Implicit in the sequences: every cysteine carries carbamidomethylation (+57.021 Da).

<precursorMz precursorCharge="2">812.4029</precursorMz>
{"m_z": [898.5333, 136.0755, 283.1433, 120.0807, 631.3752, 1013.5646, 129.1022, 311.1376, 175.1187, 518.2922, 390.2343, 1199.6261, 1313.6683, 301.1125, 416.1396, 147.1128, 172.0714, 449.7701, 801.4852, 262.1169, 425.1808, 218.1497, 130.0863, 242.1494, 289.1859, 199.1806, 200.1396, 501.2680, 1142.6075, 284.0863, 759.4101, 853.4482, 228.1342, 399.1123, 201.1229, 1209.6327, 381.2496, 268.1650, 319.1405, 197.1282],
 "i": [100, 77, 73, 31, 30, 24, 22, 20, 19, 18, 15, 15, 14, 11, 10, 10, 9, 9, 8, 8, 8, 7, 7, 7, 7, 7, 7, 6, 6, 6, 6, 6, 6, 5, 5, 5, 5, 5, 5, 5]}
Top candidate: YFNGEDPGIIQTAAK
Est. probability: 99%
Chemical formula: C73H110N18O24; Intensity explained: 90%; Bond coverage: 12 of 14; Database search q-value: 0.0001
Ion assignments:
| m/z | ion |
|---|---|
| 120.08 | imm F |
| 129.10 | y(1)-H2O |
| 130.09 | y(1)-NH3 |
| 136.08 | imm Y |
| 147.11 | y(1) |
| 172.07 | internal-NG |
| 200.14 | y(2)-H2O |
| 201.12 | y(2)-NH3 |
| 218.15 | y(2) |
| 242.15 | internal-IQ |
| 262.12 | internal-FN |
| 268.17 | internal-PGI |
| 283.14 | a(2) |
| 289.19 | y(3) |
| 301.11 | internal-NGE |
| 311.14 | b(2) |
| 319.14 | internal-FNG |
| 381.25 | internal-PGII |
| 390.23 | y(4) |
| 416.14 | internal-NGED |
| 425.18 | b(3) |
| 449.77 | y(9)(2+) |
| 501.27 | y(5)-NH3 |
| 518.29 | y(5) |
| 631.38 | y(6) |
| 801.49 | y(8) |
| 898.53 | y(9) |
| 1013.56 | y(10) |
| 1142.61 | y(11) |
| 1199.63 | y(12) |
| 1313.67 | y(13) |

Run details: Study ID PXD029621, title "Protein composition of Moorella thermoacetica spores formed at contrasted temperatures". The biological material was derived from Moorella thermoacetica ATCC 39073. Spores lysed by bead beating, proteins given a short SDS-PAGE migration and in-gel trypsin digestion; nanoLC C18 75-min gradient on a Q Exactive Plus, data-dependent HCD, label-free spectral counting. Recorded for this sample: strain: ATCC 39073; material: spores; treatment: sporulation at 55 °C; medium: meat liver agar; extract: total spore protein extract. Enzyme used for proteolysis: trypsin. MS/MS on Exactive Plus, fragmentation by HCD.